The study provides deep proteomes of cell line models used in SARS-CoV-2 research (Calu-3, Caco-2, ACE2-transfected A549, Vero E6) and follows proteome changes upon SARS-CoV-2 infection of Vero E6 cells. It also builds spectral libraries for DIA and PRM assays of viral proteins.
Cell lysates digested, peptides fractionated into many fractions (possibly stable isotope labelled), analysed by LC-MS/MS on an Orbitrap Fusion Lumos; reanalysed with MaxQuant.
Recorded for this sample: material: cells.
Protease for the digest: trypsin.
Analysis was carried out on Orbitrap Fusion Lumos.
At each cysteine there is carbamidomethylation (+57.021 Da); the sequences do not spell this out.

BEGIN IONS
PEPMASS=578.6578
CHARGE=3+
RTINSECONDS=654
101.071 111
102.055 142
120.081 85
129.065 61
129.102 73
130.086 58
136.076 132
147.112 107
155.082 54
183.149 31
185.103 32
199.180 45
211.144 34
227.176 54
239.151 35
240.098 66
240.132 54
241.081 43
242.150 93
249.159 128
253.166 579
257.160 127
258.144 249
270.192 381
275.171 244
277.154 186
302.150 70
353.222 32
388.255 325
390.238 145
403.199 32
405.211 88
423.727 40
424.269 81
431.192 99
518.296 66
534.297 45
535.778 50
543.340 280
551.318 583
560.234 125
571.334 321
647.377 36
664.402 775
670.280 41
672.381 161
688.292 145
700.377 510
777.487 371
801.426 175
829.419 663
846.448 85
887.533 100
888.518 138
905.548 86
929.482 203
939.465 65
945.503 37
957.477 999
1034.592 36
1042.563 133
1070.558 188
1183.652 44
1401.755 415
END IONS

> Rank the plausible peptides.
IRPGFEEQILYLQK
Match probability: 99%

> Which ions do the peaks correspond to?
mz,ion
101.071,imm. Q
102.055,imm. E
120.081,imm. F
129.102,y1-H2O
130.086,y1-NH3
136.076,imm. Y
147.112,y1
155.082,internal-PG
199.180,internal-IL-CO
227.176,internal-IL
242.150,internal-QI
249.159,internal-LY-CO
253.166,b2-NH3
257.160,y2-H2O
258.144,y2-NH3
270.192,b2
275.171,y2
277.154,internal-LY
302.150,internal-PGF
388.255,y3
390.238,internal-ILY
405.211,internal-YLQ
424.269,b4
431.192,internal-PGFE
518.296,internal-QILY
534.297,y4-NH3
543.340,a5
551.318,y4
560.234,internal-PGFEE
571.334,b5
647.377,y5-NH3
664.402,y5
672.381,a6
688.292,internal-PGFEEQ
700.377,b6
777.487,y6
801.426,a7
829.419,b7
888.518,y7-NH3
905.548,y7
929.482,a8
939.465,b8-H2O
957.477,b8
1034.592,y8
1042.563,a9
1070.558,b9
1183.652,b10

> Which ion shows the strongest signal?
The signal at m/z 957.477 corresponds to b8, namely the first 8 residues (IRPGFEEQ), charge 1+.

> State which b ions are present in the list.
b2, b4, b5, b6, b7, b8, b9 and b10.